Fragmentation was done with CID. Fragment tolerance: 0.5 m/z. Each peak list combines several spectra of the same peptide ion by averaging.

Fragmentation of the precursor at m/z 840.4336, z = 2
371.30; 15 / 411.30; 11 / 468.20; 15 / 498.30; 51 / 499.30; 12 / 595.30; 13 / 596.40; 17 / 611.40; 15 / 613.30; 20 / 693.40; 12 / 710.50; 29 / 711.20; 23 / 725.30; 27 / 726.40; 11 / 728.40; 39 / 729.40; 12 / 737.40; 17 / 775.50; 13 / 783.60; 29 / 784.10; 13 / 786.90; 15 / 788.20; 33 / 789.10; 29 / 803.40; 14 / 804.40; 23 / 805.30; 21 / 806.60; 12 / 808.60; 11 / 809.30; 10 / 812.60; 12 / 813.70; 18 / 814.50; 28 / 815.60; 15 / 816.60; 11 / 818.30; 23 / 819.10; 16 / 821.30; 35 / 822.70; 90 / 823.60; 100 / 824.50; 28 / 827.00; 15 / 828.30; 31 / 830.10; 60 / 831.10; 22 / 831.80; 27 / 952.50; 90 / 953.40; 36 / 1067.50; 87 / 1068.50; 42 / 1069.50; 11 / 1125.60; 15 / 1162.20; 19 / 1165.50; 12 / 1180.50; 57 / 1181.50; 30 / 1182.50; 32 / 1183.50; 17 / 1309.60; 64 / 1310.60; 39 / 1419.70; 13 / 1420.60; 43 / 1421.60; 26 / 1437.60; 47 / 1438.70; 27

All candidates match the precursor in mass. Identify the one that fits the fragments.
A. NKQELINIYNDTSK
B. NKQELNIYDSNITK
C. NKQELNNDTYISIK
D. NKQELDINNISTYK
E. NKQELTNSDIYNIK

Answer: D

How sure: high
What each peak is: b3 (371.30); y3 (411.30); y4 (498.30); y4 isotope (499.30); b5-H2O (595.30); b5-NH3 (596.40); y5 (611.40); b5 (613.30); b6-H2O or y12-H2O²⁺ (710.50); b6-NH3 (711.20); y6 (725.30); y6 isotope (726.40); b6 (728.40); b6 isotope (729.40); y13²⁺ (783.60); y8 (952.50); y8 isotope (953.40); y9 (1067.50); y9 isotope (1068.50); b10-NH3 (1165.50); y10 (1180.50); y10 isotope (1181.50); b10 (1182.50); b10 isotope (1183.50); y11 (1309.60); y11 isotope (1310.60); y12-H2O (1419.70); y12 (1437.60); y12 isotope (1438.70)